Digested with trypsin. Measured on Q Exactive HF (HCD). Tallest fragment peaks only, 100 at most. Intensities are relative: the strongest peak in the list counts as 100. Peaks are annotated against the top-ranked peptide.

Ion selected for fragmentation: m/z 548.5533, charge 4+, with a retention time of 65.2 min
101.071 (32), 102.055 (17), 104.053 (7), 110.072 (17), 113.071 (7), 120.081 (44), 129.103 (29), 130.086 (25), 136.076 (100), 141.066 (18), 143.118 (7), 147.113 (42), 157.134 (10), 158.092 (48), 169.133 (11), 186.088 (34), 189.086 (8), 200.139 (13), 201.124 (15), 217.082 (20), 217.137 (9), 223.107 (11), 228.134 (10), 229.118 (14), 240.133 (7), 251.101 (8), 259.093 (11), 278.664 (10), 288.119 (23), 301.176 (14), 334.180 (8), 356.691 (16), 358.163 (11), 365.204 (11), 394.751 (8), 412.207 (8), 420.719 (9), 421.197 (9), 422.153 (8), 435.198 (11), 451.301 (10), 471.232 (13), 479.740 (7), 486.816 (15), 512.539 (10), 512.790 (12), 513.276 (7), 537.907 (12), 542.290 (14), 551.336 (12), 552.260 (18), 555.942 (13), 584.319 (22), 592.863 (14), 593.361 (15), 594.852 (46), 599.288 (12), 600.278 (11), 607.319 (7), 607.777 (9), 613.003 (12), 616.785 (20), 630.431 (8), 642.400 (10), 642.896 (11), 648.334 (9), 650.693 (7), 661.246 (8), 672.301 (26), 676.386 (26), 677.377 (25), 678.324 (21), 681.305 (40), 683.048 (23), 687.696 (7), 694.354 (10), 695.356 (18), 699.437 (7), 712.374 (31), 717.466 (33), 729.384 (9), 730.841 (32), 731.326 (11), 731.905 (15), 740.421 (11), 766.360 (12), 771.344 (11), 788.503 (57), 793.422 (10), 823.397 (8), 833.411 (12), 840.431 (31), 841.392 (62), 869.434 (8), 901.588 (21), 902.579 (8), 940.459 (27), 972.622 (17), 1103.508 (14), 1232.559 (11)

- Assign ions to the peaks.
  147.113 y1
630.431 y5
717.466 y6
788.503 y7
394.751 y7++
901.588 y8
451.301 y8++
972.622 y9
486.816 y9++
551.336 y10++
594.852 y11++
676.386 y12++
740.421 y13++
228.134 b2
513.276 b4
584.319 b5
712.374 b6
356.691 b6++
840.431 b7
420.719 b7++
129.103 y1-H2O
130.086 y1-NH3
731.905 y13-NH3++
694.354 b6-H2O
695.356 b6-NH3
823.397 b7-NH3
412.207 b7-NH3++
200.139 a2
288.119 int. SEA
471.232 int. NREA
101.071 immonium Q
102.055 immonium E
136.076 immonium Y

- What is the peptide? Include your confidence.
    LNREAQQYSEALASTRILK	99%
Probably co-isolated: NAVEEYVYEMRDK (3+), giving b2 186.088, y5 678.324, y6 841.392, y7 940.459, y9 1232.559